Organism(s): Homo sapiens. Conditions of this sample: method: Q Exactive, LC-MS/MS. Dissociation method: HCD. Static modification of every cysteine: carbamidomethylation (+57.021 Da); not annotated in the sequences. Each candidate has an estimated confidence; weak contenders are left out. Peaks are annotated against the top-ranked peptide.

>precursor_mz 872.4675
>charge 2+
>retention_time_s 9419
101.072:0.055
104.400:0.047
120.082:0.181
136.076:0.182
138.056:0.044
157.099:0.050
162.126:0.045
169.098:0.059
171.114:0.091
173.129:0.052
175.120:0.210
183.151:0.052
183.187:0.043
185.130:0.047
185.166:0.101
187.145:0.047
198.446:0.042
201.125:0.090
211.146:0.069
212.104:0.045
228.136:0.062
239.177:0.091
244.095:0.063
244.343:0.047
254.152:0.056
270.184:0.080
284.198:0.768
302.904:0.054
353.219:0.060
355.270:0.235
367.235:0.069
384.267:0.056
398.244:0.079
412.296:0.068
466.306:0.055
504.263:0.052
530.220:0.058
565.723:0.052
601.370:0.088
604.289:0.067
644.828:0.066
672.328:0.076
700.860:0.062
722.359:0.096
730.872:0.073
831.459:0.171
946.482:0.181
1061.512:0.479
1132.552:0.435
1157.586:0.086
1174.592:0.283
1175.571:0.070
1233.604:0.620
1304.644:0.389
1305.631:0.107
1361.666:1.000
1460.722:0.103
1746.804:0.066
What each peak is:
175.120: y(1)+ +R
601.370: y(5)+
831.459: y(7)+ +TE
946.482: y(8)+ +D
1061.512: y(9)+ +D
1132.552: y(10)+ +A
1233.604: y(11)+ +T
1304.644: y(12)+ +A
1361.666: y(13)+ +G
1460.722: y(14)+ +V
730.872: y(14)++
171.114: b(2)+ +LG
284.198: b(3)+ +L
384.267: y(3)-NH3+
672.328: y(13)-H2O++
722.359: y(14)-NH3++
157.099: int(VG)
228.136: int(VGA)
270.184: int(GLV)
Top candidate: LGLVGATADDTEAELIR (prob. 99%)
Mods: none | Molecular formula: C74H126N20O28 | Error: +8.8 ppm | Bond coverage: 11 of 16 | Protein match: Condensin complex subunit 1 (NCAPD2, Q15021) | Residues: 981-997 | Species: Homo sapiens | Neutral mass: 1742.920 Da | Stretches of unproven order: L1-G2, T11-E12, A13-I16